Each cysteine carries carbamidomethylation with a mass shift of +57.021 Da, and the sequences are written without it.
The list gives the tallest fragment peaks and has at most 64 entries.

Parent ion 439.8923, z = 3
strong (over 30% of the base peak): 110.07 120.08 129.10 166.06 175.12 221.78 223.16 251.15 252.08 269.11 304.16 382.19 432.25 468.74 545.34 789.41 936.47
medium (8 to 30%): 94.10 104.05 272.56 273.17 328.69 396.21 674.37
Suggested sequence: MHIFDELKER (almost certain)
Monoisotopic mass: 1316.6547 Da
Share of listed intensity explained: 76%
Bonds covered: 7 of 9
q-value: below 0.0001
Species: Streptococcus pneumoniae
Neutral mass: 1316.655 Da
Annotation:
175.12 → y1
304.16 → y2
432.25 → y3
545.34 → y4
273.17 → y4 2+
789.41 → y6
936.47 → y7
468.74 → y7 2+
269.11 → b2
382.19 → b3
223.16 → internal-HI-CO
251.15 → internal-HI
104.05 → M immonium
110.07 → H immonium
120.08 → F immonium

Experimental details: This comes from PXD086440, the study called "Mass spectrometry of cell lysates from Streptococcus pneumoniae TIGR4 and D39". Species in the dataset: Streptococcus pneumoniae TIGR4 and Streptococcus pneumoniae D39. Digestion of the proteins employed trypsin. These spectra were measured on Q Exactive HF.